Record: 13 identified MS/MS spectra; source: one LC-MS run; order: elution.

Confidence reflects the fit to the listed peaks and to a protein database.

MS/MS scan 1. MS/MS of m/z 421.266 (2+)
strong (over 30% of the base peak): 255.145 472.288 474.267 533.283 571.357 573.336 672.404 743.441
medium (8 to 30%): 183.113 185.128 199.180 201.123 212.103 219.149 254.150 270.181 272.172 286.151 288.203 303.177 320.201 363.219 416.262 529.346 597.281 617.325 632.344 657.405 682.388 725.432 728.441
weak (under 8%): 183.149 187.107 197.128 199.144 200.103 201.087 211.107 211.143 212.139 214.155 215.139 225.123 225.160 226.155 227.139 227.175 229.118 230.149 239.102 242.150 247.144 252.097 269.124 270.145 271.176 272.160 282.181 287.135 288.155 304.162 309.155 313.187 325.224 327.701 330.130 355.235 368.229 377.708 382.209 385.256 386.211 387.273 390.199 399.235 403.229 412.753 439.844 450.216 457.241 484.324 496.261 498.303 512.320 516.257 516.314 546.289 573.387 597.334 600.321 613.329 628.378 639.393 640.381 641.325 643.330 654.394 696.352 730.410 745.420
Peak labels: y2 (303.177) | y3 (416.262) | y4 (529.346) | y5 (657.405) | y6 (728.441) | b2 (185.128) | b3 (313.187) | y2-NH3 (286.151) | y3-NH3 (399.235) | y4-NH3 (512.320) | y5-NH3 (640.381) | precursor-NH3²⁺ (412.753)
Likeliest peptide: LAQLLQR
Confidence in the match: 90%
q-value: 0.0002 | Organism: Chlorobaculum tepidum
Likely co-fragmented peptide: GIVVAVER/2 at m/z 421.76, with b3 (270.181) | y2 (304.162) | y3 (403.229) | y4 (474.267) | y5 (573.336) | y6 (672.404)

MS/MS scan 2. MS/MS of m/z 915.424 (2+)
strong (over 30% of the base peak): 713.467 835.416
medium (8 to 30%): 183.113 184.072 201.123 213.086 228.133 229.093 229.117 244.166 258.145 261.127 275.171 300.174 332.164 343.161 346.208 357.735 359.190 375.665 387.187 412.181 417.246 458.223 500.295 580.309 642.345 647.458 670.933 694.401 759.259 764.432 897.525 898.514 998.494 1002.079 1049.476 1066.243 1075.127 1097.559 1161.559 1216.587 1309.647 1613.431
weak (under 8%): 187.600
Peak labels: y2 (275.171) | y3 (346.208) | y4 (417.246) | y5 (580.309) | y7 (764.432) | y9 (998.494) | y10 (1161.559) | b2 (229.117) | b3 (343.161) | y2-NH3 (258.145) | y10-CH4SO (1097.559) | y12-CH4SO (1309.647) | a2 (201.123) | int M[+15.9949]AL (332.164)
Likeliest peptide: LDNNPDYSM[+15.9949]ALYAAQK
Confidence in the match: 99%
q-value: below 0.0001 | Organism: Chlorobaculum tepidum

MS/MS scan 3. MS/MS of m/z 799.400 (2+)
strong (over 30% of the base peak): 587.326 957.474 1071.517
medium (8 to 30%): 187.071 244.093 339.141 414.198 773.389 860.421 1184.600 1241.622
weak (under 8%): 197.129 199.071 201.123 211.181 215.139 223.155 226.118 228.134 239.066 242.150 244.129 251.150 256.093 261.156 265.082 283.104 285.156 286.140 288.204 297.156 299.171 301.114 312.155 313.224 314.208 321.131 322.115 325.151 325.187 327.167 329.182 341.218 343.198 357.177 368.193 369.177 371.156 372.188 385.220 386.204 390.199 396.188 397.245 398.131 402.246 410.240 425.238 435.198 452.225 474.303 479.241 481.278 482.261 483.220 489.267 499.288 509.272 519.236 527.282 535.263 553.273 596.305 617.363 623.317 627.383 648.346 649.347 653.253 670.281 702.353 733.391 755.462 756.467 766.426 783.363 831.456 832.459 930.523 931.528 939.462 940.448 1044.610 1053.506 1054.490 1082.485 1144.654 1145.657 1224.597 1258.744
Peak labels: y2 (288.204) | y3 (402.246) | y5 (587.326) | y6 (702.353) | y7 (773.389) | y8 (860.421) | y9 (957.474) | y9²⁺ (479.241) | y10 (1071.517) | y11 (1184.600) | y12 (1241.622) | b2 (187.071) | b3 (244.093) | b4 (357.177) | b5 (414.198) | b6 (527.282) | y3-NH3 (385.220) | y9-H2O (939.462) | y9-NH3 (940.448) | y10-H2O (1053.506) | y10-NH3 (1054.490) | y12-NH3 (1224.597) | b5-H2O (396.188) | b6-H2O (509.272) | b7-H2O (623.317) | a4 (329.182) | a5 (386.204) | a6 (499.288) | int LN (228.134) | int AGL (242.150) | int GLN (285.156) | int AGLG (299.171) | int DGQ (301.114) | int LNP (325.187) | int GLGL (341.218) | int PSAD (371.156)
Likeliest peptide: DAGLGLNPSADGQNIR
Confidence in the match: 99%
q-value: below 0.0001 | Organism: Chlorobaculum tepidum

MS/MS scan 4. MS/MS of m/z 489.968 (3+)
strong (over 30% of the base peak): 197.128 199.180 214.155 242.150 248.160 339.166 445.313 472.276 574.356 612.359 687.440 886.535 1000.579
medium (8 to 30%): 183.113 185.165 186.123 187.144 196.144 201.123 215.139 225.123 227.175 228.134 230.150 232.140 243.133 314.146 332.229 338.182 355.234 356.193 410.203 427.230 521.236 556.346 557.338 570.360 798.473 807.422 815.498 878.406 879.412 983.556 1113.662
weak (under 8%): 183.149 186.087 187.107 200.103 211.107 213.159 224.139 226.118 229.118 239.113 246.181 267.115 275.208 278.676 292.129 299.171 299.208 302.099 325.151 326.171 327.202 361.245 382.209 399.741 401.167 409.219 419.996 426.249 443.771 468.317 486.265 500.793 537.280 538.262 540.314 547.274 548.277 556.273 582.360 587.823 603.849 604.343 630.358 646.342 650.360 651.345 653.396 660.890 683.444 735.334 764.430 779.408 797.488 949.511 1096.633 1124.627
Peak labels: y2 (275.208) | y3 (332.229) | y4 (445.313) | y5 (574.356) | y6 (687.440) | y7 (815.498) | y8 (886.535) | y8²⁺ (443.771) | y9 (1000.579) | y9²⁺ (500.793) | y10 (1113.662) | y10²⁺ (557.338) | b2 (227.175) | b3 (355.234) | b4 (468.317) | b5 (582.360) | b6 (653.396) | y5-H2O (556.346) | y5-H2O²⁺ (278.676) | y7-H2O (797.488) | y7-NH3 (798.473) | y7-NH3²⁺ (399.741) | y9-NH3 (983.556) | y10-NH3 (1096.633) | y11-H2O²⁺ (612.359) | b7-NH3 (764.430) | a2 (199.180) | int NA (186.087) | int GK (186.123) | int AQ (200.103) | int IQ-CO (214.155) | int IE-CO (215.139) | int IE-H2O (225.123) | int LN (228.134) | int IQ (242.150) | int IE (243.133) | int LNA (299.171) | int LGK (299.208) | int NAQ (314.146) | int QLN (356.193) | int QLNA (427.230)
Likeliest peptide: IIQLNAQIELGKK
Confidence in the match: 99%
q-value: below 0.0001 | Organism: Chlorobaculum tepidum

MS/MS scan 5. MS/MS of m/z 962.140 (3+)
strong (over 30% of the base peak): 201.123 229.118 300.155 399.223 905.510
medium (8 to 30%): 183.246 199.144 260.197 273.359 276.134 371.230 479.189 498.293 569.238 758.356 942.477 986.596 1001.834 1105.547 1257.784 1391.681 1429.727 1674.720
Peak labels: y2 (260.197) | y8 (905.510) | b2 (229.118) | b3 (300.155) | b4 (399.223) | b5 (498.293) | b13 (1391.681) | y14-CH4SO (1429.727) | a2 (201.123) | a4 (371.230) | int VV (199.144) | int FQ (276.134) | int HDPE (479.189)
Likeliest peptide: VEAVVVSTQHDPEPAGM[+15.9949]SEAEFQAVIK
Confidence in the match: 90%
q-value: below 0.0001 | Organism: Chlorobaculum tepidum

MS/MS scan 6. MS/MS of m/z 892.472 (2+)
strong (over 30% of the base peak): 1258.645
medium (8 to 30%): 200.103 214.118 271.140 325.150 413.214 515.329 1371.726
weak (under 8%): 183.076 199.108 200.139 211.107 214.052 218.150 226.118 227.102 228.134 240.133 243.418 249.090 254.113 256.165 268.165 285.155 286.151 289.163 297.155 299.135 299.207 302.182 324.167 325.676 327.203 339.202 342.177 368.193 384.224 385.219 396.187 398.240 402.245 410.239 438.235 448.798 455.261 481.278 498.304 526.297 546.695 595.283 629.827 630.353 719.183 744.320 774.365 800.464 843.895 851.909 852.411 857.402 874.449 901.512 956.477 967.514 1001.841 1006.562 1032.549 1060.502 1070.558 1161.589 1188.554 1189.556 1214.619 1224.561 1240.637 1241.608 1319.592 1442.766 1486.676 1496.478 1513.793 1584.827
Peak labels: y3 (402.245) | y4 (515.329) | y5 (630.353) | y7 (800.464) | y8 (901.512) | y9 (1032.549) | y10 (1161.589) | y11 (1258.645) | y11²⁺ (629.827) | y12 (1371.726) | y13 (1442.766) | y14 (1513.793) | y15 (1584.827) | b2 (200.103) | b3 (271.140) | b4 (342.177) | b5 (413.214) | b6 (526.297) | y2-NH3 (286.151) | y3-NH3 (385.219) | y4-NH3 (498.304) | y11-H2O (1240.637) | y11-NH3 (1241.608) | b2-NH3 (183.076) | b3-NH3 (254.113) | b4-H2O (324.167) | b4-NH3 (325.150) | b5-NH3 (396.187) | int PE-CO (199.108) | int VQ-CO (200.139) | int AAA (214.118) | int PE (227.102) | int VQ (228.134) | int AAI (256.165) | int AAAI (327.203)
Likeliest peptide: AQAAAIPEMTGLDLVQR
Confidence in the match: 99%
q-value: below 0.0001 | Organism: Chlorobaculum tepidum

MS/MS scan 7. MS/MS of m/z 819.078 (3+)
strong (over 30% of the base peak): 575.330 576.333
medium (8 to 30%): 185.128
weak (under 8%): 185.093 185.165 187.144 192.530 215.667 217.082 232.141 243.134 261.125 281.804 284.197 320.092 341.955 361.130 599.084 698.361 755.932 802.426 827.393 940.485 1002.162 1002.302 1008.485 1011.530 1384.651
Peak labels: y2 (232.141) | y6 (698.361) | y7 (827.393) | y8 (940.485) | y9 (1011.530) | y13 (1384.651) | b2 (185.128) | b3 (284.197)
Likeliest peptide: IAVLGDM[+15.9949]LELGDNSAIEHESIGR
Confidence in the match: 90%
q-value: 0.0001 | Organism: Chlorobaculum tepidum

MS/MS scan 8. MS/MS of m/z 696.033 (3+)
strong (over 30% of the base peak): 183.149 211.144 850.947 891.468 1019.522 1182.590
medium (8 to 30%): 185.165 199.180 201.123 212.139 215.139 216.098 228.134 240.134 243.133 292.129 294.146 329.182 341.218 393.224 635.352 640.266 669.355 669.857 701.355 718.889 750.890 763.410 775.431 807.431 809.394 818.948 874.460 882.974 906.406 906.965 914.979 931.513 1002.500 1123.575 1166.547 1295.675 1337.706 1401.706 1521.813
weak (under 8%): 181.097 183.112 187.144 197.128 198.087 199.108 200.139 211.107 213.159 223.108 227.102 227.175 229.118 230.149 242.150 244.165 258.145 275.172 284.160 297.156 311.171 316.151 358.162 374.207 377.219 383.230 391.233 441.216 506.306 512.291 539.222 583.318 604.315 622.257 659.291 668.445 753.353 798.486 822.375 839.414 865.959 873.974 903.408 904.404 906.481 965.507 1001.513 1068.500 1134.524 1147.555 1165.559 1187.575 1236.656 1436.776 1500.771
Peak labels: y2 (294.146) | y3 (441.216) | y5 (659.291) | y7 (903.408) | y9 (1187.575) | y11 (1401.706) | y11²⁺ (701.355) | y12 (1500.771) | y12²⁺ (750.890) | y13²⁺ (807.431) | y14²⁺ (850.947) | y15²⁺ (914.979) | b3 (258.145) | y3-CH4SO (377.219) | y7-CH4SO (839.414) | y9-CH4SO (1123.575) | y10-CH4SO (1236.656) | y11-CH4SO (1337.706) | y11-CH4SO²⁺ (669.355) | y12-CH4SO (1436.776) | y12-CH4SO²⁺ (718.889) | y13-CH4SO²⁺ (775.431) | y14-CH4SO²⁺ (818.948) | y15-CH4SO²⁺ (882.974) | b3-H2O (240.134) | a3 (230.149) | y11-CH4SO²⁺ isotope (669.857) | y7 isotope (904.404)
Likeliest peptide: GTVQSIVTIQRPFSMFM[+15.9949]K
Confidence in the match: 98%
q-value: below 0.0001 | Organism: Chlorobaculum tepidum

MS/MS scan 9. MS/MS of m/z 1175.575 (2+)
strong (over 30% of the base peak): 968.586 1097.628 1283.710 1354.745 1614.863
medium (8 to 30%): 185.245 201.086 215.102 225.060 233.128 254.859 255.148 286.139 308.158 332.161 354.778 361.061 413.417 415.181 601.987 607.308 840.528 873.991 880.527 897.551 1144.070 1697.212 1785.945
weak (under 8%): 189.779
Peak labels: y7 (840.528) | y8 (897.551) | y9 (968.586) | y10 (1097.628) | y11 (1283.710) | y12 (1354.745) | y14 (1614.863) | b2 (215.102) | b3 (286.139) | b4 (415.181) | y8-NH3 (880.527) | int AE (201.086) | int PYA (332.161)
Likeliest peptide: DVAESSM[+15.9949]PYAWEAGPQTLLLR
Confidence in the match: 99%
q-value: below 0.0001 | Organism: Chlorobaculum tepidum

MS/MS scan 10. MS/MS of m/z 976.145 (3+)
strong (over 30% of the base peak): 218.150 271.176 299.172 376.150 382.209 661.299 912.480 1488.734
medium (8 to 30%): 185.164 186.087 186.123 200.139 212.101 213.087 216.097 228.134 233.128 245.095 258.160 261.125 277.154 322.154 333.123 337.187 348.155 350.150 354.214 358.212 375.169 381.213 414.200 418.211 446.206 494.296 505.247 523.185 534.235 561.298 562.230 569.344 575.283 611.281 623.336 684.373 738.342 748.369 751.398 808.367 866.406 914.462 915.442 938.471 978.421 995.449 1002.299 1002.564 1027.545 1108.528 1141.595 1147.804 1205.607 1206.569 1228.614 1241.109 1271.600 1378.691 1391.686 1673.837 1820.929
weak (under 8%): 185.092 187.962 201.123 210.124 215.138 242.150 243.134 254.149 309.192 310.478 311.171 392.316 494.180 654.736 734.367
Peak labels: y2 (218.150) | y3 (381.213) | y4 (494.296) | y5 (623.336) | y6 (751.398) | y7 (914.462) | y8 (1027.545) | y9 (1141.595) | y10 (1228.614) | y11 (1391.686) | y12 (1488.734) | y14 (1673.837) | y15 (1820.929) | y20²⁺ (1241.109) | b3 (186.087) | b4 (299.172) | b5 (446.206) | y2-H2O (200.139) | y2-NH3 (201.123) | y6-NH3 (734.367) | b5-CH4SO (382.209) | a4 (271.176) | a5 (418.211) | int GGI (228.134) | int PYS (348.155) | int GGIM[+15.9949] (375.169) | int PDY (376.150) | int M[+15.9949]PDY (523.185) | int PDYW (562.230) | int PYSNL (575.283) | int PDYWV (661.299) | int PYSNLY (738.342) | int PDYWVF (808.367)
Likeliest peptide: AGGIM[+15.9949]PDYWVFGKPYSNLYQELYAK
Confidence in the match: 99%
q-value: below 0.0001 | Organism: Chlorobaculum tepidum

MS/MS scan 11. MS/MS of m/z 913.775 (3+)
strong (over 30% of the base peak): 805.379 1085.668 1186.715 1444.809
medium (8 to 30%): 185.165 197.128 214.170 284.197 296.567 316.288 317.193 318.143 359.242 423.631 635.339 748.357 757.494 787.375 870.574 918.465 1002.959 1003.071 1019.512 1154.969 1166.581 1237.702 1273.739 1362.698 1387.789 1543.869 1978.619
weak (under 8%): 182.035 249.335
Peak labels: y3 (317.193) | y8 (748.357) | y9 (805.379) | y10 (918.465) | y11 (1019.512) | y12 (1166.581) | y14 (1362.698) | y9-H2O (787.375)
Likeliest peptide: SVTFSYLAETDYPVFTLGGSTADAAR
Confidence in the match: 90%
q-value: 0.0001 | Organism: Chlorobaculum tepidum
Likely co-fragmented peptide: AVIVGNSTGGTLALLTALR/2 at m/z 914.04, with b3 (284.197) | y3 (359.242) | y7 (757.494) | y8 (870.574) | y11 (1085.668) | y12 (1186.715) | y13 (1273.739) | y14 (1387.789) | y15 (1444.809) | y16 (1543.869)

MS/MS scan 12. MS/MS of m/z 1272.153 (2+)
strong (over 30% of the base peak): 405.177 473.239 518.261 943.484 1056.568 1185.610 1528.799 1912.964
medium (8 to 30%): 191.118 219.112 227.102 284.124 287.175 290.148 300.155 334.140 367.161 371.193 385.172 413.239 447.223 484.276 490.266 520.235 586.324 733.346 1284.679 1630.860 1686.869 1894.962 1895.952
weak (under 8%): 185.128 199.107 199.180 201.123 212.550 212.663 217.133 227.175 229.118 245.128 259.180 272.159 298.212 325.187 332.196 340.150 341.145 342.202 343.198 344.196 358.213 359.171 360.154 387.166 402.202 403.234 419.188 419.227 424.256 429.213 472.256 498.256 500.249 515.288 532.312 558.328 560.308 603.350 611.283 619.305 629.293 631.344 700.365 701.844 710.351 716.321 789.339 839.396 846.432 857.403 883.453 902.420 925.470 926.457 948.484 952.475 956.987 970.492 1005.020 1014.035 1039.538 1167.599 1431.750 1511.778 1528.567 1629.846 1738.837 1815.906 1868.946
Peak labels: y3 (419.188) | y4 (520.235) | y5 (619.305) | y6 (733.346) | y7 (846.432) | y8 (943.484) | y9 (1056.568) | y10 (1185.610) | y11 (1284.679) | y12 (1431.750) | y13 (1528.799) | y14 (1629.846) | y15 (1686.869) | y16 (1815.906) | y17 (1912.964) | y17²⁺ (956.987) | b2 (219.112) | b3 (290.148) | b4 (405.177) | b5 (518.261) | b6 (631.344) | y6-NH3 (716.321) | y8-H2O (925.470) | y8-NH3 (926.457) | y9-NH3 (1039.538) | y10-H2O (1167.599) | y13-NH3 (1511.778) | y17-H2O (1894.962) | y17-NH3 (1895.952) | y18-NH3²⁺ (1005.020) | b4-H2O (387.166) | b5-H2O (500.249) | a2 (191.118) | a5 (490.266) | a6 (603.350) | int TP (199.107) | int IL-CO (199.180) | int VT (201.123) | int PF-CO (217.133) | int PE (227.102) | int IL (227.175) | int DI (229.118) | int PF (245.128) | int PEG (284.124) | int ADI (300.155) | int PLN (325.187) | int FAD (334.140) | int DIL (342.202) | int PFV (344.196) | int PEGT (385.172) | int ADIL (413.239) | int PLNV (424.256) | int FADI (447.223) | int PFVE (473.239) | int PFVEL (586.324) | int PEGTPF (629.293) | y14 isotope (1630.860)
Likeliest peptide: AFADILPEGTPFVELPLNVTEDR
Confidence in the match: 99%
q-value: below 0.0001 | Organism: Chlorobaculum tepidum

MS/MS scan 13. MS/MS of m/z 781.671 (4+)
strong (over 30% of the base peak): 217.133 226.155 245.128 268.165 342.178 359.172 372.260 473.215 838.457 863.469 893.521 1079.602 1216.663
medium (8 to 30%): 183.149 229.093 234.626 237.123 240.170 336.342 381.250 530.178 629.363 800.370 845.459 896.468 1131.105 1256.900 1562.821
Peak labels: y3 (372.260) | y8 (893.521) | y9 (1079.602) | y10 (1216.663) | y13 (1562.821) | y14²⁺ (838.457) | y19²⁺ (1131.105) | b3 (268.165) | b4 (381.250) | b6 (629.363) | b8 (863.469) | b8-H2O (845.459) | a3 (240.170) | int PF-CO (217.133) | int PK (226.155) | int NN (229.093) | int PF (245.128) | int NNI (342.178) | int PFN (359.172) | int PFNN (473.215)
Likeliest peptide: GPIIFTYAPFNNILAFQHWIGGFFPKK
Confidence in the match: 90%
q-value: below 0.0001 | Organism: Chlorobaculum tepidum

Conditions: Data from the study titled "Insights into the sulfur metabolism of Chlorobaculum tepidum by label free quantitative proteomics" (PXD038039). Material from Chlorobaculum tepidum TLS was analysed. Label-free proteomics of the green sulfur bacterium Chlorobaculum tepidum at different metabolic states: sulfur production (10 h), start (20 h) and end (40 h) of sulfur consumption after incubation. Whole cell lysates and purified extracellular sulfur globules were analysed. Recorded for this sample: material: whole cell lysate; time: 20 hours post incubation. enzyme=trypsin. Tandem mass spectra were obtained by HCD.